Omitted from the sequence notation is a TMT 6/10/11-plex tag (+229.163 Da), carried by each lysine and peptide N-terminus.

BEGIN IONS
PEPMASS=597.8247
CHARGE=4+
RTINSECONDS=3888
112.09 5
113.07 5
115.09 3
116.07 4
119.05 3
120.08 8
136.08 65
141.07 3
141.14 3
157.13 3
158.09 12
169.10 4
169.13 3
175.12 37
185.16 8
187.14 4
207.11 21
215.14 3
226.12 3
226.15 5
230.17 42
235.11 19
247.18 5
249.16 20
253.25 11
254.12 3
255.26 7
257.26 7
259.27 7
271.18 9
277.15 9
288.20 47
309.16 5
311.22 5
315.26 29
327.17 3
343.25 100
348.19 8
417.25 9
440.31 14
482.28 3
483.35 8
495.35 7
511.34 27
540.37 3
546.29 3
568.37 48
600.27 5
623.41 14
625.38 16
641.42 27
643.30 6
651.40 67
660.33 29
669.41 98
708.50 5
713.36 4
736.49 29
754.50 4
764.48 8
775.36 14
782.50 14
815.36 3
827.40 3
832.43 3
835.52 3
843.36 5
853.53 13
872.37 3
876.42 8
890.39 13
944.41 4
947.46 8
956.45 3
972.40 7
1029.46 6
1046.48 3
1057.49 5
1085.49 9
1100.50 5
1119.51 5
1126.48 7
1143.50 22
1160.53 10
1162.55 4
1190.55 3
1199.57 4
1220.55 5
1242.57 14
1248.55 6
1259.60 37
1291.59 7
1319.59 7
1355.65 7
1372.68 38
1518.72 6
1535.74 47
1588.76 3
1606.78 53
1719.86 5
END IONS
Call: LPAGTIAYLVNRDDNEELR (confidence 0.99)
Molecular formula: C101[13C]4H171N28[15N]O34
Calculated monoisotopic mass: 2387.2648 Da
Precursor error: +2.1 ppm
Backbone bonds with an ion: 18 of 18
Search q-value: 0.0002
Order not shown by the fragments: none
Ion assignments: imm. R-NH3 = 112.09; imm. Y = 136.08; y1-NH3 = 158.09; internal PA = 169.10; y1 = 175.12; internal TI-CO = 187.14; internal AY-CO = 207.11; internal TI = 215.14; internal PAG = 226.12; cleaved tag = 230.17; internal AY = 235.11; internal YL-CO = 249.16; y2-NH3 = 271.18; internal YL = 277.15; y2 = 288.20; a1 = 315.26; internal PAGT = 327.17; b1 = 343.25; internal IAY = 348.19; y3 = 417.25; b2 = 440.31; a3 = 483.35; b3 = 511.34; a4 = 540.37; y4 = 546.29; b4 = 568.37; a5 = 641.42; y5-NH3 = 643.30; b5-H2O = 651.40; y5 = 660.33; b5 = 669.41; a6 = 754.50; b6-H2O = 764.48; y6 = 775.36; b6 = 782.50; b7-H2O = 835.52; b7 = 853.53; y7-H2O = 872.37; y7 = 890.39; y8-NH3 = 1029.46; y8 = 1046.48; y9-NH3 = 1143.50; y9 = 1160.53; y10-NH3 = 1242.57; y10 = 1259.60; y11-NH3 = 1355.65; y11 = 1372.68; y12-NH3 = 1518.72; y12 = 1535.74; y13-H2O = 1588.76; y13 = 1606.78; y14 = 1719.86

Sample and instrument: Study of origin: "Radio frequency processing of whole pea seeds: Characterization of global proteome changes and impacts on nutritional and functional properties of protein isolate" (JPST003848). The sample was taken from Lathyrus oleraceus subsp. oleraceus. Sample conditions: material: seed protein isolate. Digested with trypsin. Source instrument: Q Exactive.